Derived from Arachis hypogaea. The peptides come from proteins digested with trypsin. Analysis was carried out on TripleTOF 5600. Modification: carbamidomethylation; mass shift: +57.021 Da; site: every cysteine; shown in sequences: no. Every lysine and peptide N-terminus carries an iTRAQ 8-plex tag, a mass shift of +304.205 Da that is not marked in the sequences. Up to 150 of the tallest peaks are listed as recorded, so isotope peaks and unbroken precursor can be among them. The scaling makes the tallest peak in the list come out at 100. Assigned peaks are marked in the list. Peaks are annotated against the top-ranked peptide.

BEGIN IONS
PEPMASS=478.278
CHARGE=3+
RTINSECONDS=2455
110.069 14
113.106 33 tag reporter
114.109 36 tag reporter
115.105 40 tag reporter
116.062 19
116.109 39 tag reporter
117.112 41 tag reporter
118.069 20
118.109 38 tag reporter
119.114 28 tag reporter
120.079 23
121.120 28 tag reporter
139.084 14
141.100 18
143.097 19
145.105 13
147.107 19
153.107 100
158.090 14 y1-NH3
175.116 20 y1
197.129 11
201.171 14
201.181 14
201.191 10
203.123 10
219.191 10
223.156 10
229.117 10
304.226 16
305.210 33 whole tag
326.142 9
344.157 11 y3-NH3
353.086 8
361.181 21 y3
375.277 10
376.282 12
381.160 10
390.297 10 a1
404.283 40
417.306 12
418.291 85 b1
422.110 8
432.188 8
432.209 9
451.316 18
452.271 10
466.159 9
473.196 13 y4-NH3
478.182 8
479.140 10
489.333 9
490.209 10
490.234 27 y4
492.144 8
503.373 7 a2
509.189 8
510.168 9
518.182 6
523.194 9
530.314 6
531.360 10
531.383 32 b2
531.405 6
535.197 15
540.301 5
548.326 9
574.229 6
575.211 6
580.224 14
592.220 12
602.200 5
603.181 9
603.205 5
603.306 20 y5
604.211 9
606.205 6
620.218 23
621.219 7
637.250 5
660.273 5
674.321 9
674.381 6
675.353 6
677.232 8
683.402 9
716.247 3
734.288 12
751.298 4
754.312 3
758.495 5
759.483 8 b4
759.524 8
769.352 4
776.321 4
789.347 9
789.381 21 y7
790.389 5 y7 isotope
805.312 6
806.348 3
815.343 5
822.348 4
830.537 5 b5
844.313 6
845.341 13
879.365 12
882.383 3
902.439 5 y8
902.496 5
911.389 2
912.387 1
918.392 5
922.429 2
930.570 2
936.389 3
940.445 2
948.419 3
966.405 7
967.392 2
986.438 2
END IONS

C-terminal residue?
Arginine (R)

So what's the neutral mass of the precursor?
Subtract 1.00728 from the m/z and multiply the result by 3: 1431.812 Da.

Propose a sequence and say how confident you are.
LLLDAIEGER
Certainty: 99%

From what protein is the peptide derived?
Glucose-6-phosphate 1-dehydrogenase (Ahy_A04g017237, A0A445DAE4), residues 531 to 540 (shared; other genes: 3).

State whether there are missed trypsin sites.
Missed cleavages: none.

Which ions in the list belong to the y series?
y1, y3, y4, y5, y7 and y8.